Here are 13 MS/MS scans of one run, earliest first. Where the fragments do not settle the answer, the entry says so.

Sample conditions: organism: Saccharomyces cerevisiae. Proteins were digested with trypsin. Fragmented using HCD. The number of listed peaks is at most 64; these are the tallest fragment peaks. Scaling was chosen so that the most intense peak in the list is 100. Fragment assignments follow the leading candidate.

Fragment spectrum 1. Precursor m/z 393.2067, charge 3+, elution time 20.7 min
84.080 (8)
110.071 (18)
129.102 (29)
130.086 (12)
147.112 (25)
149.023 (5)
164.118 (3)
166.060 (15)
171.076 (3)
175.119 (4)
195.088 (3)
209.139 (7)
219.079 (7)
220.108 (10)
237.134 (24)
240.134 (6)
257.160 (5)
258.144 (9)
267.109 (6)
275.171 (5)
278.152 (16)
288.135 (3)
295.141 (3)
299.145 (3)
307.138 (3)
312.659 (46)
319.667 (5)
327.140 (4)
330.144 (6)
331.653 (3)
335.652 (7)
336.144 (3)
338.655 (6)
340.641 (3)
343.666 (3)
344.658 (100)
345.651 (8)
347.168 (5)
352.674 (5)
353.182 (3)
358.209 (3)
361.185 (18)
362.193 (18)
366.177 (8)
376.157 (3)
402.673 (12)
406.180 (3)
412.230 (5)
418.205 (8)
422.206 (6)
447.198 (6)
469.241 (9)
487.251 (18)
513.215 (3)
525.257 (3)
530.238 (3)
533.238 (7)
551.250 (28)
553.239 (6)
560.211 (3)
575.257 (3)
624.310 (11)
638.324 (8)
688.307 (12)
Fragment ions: 147.112 (y1); 195.088 (b2); 553.239 (b5); 345.651 (b6 2+); 402.673 (b7 2+); 129.102 (y1-H2O); 130.086 (y1-NH3); 406.180 (b4-H2O); 84.080 (K-NH3 immonium); 110.071 (H immonium)
Peptide matches:
1) HGQTEHNVKK	90%

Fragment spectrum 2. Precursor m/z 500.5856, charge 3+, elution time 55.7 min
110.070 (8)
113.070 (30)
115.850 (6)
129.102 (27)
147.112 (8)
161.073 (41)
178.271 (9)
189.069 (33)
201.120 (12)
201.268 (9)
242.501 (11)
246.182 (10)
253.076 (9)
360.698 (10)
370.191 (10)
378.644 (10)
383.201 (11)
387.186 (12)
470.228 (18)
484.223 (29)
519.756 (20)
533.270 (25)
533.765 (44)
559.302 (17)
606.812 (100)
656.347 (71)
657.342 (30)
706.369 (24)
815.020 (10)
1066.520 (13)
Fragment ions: 147.112 (y1); 246.182 (y2); 533.270 (y9 2+); 606.812 (y10 2+); 656.347 (y11 2+); 189.069 (b2); 129.102 (y1-H2O); 161.073 (a2); 383.201 (REP internal); 110.070 (H immonium)
Peptide matches:
1) GMVFNREPEGHVK	90%

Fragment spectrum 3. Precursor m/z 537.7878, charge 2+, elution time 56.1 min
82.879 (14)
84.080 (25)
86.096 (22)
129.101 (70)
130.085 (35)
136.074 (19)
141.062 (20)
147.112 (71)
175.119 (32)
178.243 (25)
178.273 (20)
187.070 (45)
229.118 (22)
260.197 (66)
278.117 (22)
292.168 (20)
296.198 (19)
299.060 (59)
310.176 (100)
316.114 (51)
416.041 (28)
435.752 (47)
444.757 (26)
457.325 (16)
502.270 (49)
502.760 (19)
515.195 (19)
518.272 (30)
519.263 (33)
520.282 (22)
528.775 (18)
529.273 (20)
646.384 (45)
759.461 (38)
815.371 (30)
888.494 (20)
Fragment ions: 147.112 (y1); 260.197 (y2); 518.272 (y4); 646.384 (y5); 759.461 (y6); 888.494 (y7); 444.757 (y7 2+); 502.270 (y8 2+); 187.070 (b2); 316.114 (b3); 815.371 (b7); 129.101 (y1-H2O); 130.085 (y1-NH3); 435.752 (y7-H2O 2+); 528.775 (precursor-H2O 2+); 529.273 (precursor-NH3 2+); 84.080 (K-NH3 immonium); 86.096 (L/I immonium)
Peptide matches:
1) ADELKEELK	99%

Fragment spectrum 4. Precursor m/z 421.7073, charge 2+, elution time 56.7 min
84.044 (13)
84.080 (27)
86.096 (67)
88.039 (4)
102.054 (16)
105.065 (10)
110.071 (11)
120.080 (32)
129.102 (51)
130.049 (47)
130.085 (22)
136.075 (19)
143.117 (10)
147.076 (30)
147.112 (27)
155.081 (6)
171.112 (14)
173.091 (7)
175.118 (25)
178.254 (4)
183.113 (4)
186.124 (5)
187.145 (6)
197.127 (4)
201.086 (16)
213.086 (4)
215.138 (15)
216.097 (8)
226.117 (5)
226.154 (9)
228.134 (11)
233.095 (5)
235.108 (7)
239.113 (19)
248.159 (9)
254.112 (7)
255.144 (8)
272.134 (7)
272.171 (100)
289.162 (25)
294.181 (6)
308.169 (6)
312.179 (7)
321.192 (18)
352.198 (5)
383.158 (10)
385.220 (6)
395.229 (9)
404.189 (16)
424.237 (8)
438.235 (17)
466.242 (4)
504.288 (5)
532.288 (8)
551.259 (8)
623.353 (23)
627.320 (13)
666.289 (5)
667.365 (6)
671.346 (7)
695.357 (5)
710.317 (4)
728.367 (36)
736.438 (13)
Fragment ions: 147.112 (y1); 248.159 (y2); 395.229 (y3); 627.320 (y5); 216.097 (b2); 129.102 (y1-H2O); 130.085 (y1-NH3); 84.044 (Q-NH3 immonium); 84.080 (K-NH3 immonium); 120.080 (F immonium)
Peptide matches:
1) SQTMFTK	90%

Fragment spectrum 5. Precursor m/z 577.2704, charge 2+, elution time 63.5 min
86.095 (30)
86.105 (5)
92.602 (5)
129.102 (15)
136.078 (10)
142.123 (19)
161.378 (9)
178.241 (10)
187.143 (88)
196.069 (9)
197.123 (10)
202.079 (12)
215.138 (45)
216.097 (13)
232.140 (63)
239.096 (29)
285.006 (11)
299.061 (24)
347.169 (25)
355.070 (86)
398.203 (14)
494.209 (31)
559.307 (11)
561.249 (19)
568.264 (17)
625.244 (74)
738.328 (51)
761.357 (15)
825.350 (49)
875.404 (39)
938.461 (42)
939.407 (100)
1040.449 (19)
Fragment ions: 625.244 (y4); 738.328 (y5); 825.350 (y6); 939.407 (y7); 1040.449 (y8); 215.138 (b2); 761.357 (y6-CH4SO); 875.404 (y7-CH4SO); 398.203 (b4-H2O); 187.143 (a2); 568.264 (precursor-H2O 2+); 216.097 (TN internal); 86.095 (L/I immonium)
Peptide matches:
1) LTNSLM[+15.9949]EC[+71.0371]R	45%
2) LTNLSM[+15.9949]EC[+71.0371]R	30%
These differ by one swap of neighbours.

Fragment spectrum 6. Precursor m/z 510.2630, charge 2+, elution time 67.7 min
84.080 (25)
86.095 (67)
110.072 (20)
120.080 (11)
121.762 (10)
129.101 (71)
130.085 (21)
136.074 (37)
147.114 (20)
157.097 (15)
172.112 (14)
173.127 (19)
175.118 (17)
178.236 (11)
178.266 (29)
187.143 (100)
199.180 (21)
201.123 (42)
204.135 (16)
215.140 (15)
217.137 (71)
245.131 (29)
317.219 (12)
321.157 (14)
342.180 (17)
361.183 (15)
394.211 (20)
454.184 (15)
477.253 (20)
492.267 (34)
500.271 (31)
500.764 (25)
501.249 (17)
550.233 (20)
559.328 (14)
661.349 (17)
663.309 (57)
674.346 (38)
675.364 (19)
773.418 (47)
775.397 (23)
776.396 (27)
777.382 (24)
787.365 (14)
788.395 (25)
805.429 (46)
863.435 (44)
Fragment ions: 147.114 (y1); 321.157 (y2); 550.233 (y4); 663.309 (y5); 776.396 (y6); 863.435 (y7); 157.097 (b2); 130.085 (y1-NH3); 129.101 (a2); 501.249 (precursor-H2O 2+); 84.080 (K-NH3 immonium); 86.095 (L/I immonium)
Peptide matches:
1) GVSILNDC[+71.0371]K	90%

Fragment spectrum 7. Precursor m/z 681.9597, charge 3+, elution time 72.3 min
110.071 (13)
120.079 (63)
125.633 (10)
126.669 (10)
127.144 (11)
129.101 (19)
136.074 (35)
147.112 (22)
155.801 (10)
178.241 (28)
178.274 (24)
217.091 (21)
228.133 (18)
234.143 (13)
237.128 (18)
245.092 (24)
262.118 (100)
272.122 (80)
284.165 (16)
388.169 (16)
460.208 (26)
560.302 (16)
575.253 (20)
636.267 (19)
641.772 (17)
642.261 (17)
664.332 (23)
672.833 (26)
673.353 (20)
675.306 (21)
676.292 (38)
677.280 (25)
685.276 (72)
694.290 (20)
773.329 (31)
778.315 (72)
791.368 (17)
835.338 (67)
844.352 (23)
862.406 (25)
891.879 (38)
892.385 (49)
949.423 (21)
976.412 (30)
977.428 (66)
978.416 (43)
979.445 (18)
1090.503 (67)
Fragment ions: 147.112 (y1); 636.267 (y5); 773.329 (y6); 844.352 (y7); 641.772 (y11 2+); 685.276 (y12 2+); 778.315 (y13 2+); 835.338 (y14 2+); 891.879 (y15 2+); 262.118 (b2); 129.101 (y1-H2O); 245.092 (b2-NH3); 676.292 (precursor-NH3 3+); 228.133 (NL internal); 110.071 (H immonium); 120.079 (F immonium); 892.385 (y15 2+ isotope)
Peptide matches:
1) FNLNWSDEGHAHEDC[+71.0371]AK	90%

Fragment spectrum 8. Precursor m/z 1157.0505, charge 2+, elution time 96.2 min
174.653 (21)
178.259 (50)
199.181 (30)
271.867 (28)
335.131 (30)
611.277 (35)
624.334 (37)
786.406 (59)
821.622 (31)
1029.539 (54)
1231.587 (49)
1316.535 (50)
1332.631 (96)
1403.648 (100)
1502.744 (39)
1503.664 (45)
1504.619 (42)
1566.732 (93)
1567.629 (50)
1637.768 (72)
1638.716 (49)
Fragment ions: 786.406 (y6); 1231.587 (y11); 1332.631 (y12); 1566.732 (y14); 1637.768 (y15); 199.181 (a2)
Peptide matches:
1) IIDNGYAYATSDGSVYFDTLK	90%

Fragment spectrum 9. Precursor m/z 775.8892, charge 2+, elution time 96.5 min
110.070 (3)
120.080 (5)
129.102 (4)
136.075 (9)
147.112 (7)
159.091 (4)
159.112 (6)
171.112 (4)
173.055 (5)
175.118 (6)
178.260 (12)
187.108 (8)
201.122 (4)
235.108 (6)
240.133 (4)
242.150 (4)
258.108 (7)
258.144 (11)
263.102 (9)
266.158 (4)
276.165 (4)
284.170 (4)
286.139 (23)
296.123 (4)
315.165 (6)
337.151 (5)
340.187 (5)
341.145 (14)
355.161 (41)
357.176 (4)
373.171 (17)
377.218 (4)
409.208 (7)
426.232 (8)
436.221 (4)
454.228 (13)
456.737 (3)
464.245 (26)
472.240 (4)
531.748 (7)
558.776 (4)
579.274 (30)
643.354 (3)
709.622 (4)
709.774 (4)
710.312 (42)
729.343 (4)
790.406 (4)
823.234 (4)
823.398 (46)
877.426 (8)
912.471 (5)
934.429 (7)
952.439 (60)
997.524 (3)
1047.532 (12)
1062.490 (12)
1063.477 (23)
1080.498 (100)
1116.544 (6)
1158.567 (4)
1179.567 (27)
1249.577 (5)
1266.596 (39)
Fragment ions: 147.112 (y1); 790.406 (y7); 877.426 (y8); 1047.532 (y10); 263.102 (b2); 129.102 (y1-H2O); 1158.567 (y11-NH3); 235.108 (a2); 120.080 (F immonium)
Peptide matches:
1) DFLQGLSDAEQVTK	90%

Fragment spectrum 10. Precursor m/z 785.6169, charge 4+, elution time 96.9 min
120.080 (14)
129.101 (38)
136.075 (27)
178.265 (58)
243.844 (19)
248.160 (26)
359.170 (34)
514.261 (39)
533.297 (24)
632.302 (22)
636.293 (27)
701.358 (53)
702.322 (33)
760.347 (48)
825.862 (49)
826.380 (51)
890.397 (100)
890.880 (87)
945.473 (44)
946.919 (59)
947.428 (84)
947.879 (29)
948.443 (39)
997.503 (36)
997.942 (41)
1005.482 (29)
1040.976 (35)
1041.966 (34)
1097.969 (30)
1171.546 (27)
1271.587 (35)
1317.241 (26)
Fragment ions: 248.160 (y2); 514.261 (y4); 1005.482 (y8); 1271.587 (y10); 636.293 (y10 2+); 760.347 (y12 2+); 825.862 (y13 2+); 890.397 (y14 2+); 946.919 (y15 2+); 1040.976 (y17 2+); 1097.969 (y18 2+); 1171.546 (y19 2+); 701.358 (b6); 945.473 (b8); 129.101 (y1-H2O); 359.170 (PFN internal); 120.080 (F immonium); 947.428 (y15 2+ isotope)
Peptide matches:
1) LKDWSAPFNSTIEMTFHESQEFHETK	90%

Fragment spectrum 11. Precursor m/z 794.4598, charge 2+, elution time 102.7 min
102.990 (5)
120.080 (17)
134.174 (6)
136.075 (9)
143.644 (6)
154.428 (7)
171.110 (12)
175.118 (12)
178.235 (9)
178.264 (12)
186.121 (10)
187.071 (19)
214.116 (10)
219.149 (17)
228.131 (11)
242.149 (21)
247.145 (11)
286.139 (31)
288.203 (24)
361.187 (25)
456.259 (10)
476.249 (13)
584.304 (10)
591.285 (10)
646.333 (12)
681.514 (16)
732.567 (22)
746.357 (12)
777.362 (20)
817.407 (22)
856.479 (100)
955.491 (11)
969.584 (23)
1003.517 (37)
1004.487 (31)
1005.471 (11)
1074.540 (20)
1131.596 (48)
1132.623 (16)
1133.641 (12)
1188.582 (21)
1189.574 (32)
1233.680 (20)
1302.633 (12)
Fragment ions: 175.118 (y1); 856.479 (y7); 969.584 (y8); 1132.623 (y9); 1233.680 (y10); 171.110 (b2); 242.149 (b3); 136.075 (Y immonium)
Peptide matches:
1) VAALTYLPTELIQR	99%

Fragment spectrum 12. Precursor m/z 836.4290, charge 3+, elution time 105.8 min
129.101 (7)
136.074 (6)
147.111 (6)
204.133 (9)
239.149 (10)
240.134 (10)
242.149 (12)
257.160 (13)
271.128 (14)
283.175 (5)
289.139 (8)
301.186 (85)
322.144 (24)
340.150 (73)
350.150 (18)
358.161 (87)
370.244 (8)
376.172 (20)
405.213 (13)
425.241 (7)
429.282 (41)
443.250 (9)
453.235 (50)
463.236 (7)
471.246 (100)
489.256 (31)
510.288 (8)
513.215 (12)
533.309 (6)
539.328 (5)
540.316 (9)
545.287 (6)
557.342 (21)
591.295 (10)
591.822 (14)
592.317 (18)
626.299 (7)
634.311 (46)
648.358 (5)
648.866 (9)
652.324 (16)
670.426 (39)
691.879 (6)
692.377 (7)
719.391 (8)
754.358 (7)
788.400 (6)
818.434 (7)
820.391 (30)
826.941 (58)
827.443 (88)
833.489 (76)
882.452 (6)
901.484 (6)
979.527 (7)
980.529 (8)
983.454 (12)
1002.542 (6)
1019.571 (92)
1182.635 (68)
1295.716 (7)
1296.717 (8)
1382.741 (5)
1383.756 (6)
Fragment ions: 147.111 (y1); 545.287 (y4); 788.400 (y6); 901.484 (y7); 129.101 (y1-H2O); 136.074 (Y immonium)
Peptide matches:
1) NPTTYHVVSFFAELLDKHNFK	60%

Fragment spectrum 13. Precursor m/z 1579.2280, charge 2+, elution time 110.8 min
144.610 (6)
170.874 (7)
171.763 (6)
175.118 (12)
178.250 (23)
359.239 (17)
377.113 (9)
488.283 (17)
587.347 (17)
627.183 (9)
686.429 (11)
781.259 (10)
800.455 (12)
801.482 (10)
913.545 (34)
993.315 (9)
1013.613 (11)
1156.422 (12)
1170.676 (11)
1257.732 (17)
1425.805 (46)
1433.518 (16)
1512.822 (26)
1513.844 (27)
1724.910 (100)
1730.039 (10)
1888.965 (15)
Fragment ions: 175.118 (y1); 359.239 (y3); 488.283 (y4); 587.347 (y5); 686.429 (y6); 800.455 (y7); 913.545 (y8); 1170.676 (y11); 1257.732 (y12); 1425.805 (y14); 1512.822 (y15); 1724.910 (y17); 377.113 (b3); 781.259 (b7); 1156.422 (b10); 1433.518 (b12)
Peptide matches:
1) SC[+71.0371]DMGESFLDNYPDSPASSAVLNVVEALR	90%